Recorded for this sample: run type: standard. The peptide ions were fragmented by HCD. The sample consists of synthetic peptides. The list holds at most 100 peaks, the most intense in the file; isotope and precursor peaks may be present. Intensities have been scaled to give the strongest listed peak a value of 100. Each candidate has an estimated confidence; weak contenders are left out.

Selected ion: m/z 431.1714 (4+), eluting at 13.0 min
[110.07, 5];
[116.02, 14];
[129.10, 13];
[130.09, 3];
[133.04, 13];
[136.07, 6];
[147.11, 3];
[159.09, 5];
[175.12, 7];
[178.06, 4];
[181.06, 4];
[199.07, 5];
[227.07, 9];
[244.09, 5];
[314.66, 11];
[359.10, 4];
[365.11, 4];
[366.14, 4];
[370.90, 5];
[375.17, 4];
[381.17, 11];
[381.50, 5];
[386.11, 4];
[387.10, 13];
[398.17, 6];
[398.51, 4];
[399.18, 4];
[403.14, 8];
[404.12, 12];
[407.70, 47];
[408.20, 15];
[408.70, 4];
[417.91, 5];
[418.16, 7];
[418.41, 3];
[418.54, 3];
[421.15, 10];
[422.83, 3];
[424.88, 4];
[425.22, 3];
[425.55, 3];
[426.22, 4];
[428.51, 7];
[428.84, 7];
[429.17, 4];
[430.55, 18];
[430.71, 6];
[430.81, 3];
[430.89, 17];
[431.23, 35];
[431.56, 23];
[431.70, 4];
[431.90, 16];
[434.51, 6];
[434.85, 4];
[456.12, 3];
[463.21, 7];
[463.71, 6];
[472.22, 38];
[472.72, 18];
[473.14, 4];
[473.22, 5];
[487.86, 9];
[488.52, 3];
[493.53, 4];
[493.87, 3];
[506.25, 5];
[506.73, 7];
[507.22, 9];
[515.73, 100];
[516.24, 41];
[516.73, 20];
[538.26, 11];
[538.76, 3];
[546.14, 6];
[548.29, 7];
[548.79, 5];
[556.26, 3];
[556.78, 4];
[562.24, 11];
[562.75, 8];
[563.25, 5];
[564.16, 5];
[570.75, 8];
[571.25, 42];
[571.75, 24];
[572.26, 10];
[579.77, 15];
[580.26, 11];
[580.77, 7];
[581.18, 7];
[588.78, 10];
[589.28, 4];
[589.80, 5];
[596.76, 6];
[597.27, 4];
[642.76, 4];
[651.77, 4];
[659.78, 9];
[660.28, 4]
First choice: QDC(cam)C(cam)QSEWHC(cam)RR (confident)
Formula: C66H100N26O23S3
Calculated mass: 1720.6617 Da
Explained intensity: 55%
Cleavages seen: 8 of 11
Neutral mass: 1720.656 Da
What each peak is: 175.12 is y1 | 314.66 is y4++ | 407.70 is y5++ | 472.22 is y6++ | 515.73 is y7++ | 579.77 is y8++ | 659.78 is y9++ | 493.53 is y10+++ | 244.09 is b2 | 404.12 is b3 | 564.16 is b4 | 399.18 is y5-NH3++ | 463.21 is y6-H2O++ | 506.73 is y7-H2O++ | 507.22 is y7-NH3++ | 570.75 is y8-H2O++ | 571.25 is y8-NH3++ | 227.07 is b2-NH3 | 386.11 is b3-H2O | 387.10 is b3-NH3 | 546.14 is b4-H2O | 110.07 is imm. H | 133.04 is imm. C(cam) | 159.09 is imm. W | 408.20 is y5++ isotope | 408.70 is y5++ 2nd isotope | 463.71 is y6-H2O++ isotope | 472.72 is y6++ isotope | 473.22 is y6++ 2nd isotope | 493.87 is y10+++ isotope | 516.24 is y7++ isotope | 516.73 is y7++ 2nd isotope | 571.75 is y8-NH3++ isotope | 572.26 is y8-NH3++ 2nd isotope | 660.28 is y9++ isotope